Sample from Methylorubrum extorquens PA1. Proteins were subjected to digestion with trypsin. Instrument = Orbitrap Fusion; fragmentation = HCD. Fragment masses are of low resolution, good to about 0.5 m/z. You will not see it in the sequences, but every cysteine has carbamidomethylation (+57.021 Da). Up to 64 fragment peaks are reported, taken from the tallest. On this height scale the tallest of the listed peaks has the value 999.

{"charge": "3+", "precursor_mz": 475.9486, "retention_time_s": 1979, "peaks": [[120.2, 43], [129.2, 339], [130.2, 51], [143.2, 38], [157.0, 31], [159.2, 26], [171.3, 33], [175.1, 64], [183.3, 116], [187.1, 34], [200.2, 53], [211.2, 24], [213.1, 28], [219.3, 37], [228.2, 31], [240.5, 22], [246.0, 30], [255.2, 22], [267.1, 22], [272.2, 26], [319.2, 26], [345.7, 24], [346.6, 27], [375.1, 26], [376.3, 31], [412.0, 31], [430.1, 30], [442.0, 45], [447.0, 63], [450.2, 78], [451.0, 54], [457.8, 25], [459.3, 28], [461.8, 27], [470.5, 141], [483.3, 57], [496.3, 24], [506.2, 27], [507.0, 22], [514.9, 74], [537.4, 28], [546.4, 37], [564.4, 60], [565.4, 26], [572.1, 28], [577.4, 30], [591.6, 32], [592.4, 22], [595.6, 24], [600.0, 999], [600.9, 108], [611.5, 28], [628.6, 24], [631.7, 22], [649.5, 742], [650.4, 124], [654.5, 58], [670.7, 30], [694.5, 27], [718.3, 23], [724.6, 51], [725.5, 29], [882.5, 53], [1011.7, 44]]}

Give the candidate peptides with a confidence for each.
KVAVEFLRPNPR (99%)

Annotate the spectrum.
* 175.1 = y1
* 272.2 = y2
* 483.3 = y4
* 514.9 = y8^2
* 564.4 = y9^2
* 600.0 = y10^2
* 649.5 = y11^2
* 228.2 = b2
* 211.2 = b2-17
* 120.2 = Imm-F

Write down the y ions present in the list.
y1, y2, y4, y8, y9, y10 and y11.

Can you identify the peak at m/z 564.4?
mz=564.4; ion=y9^2; description=the last 9 residues (VEFLRPNPR), charge 2+

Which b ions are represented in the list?
b2.

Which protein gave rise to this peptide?
Chromosome-partitioning protein parB (parB, A0A2N9AUL6), residues 41 to 52 (other genes whose proteins hold it: 2).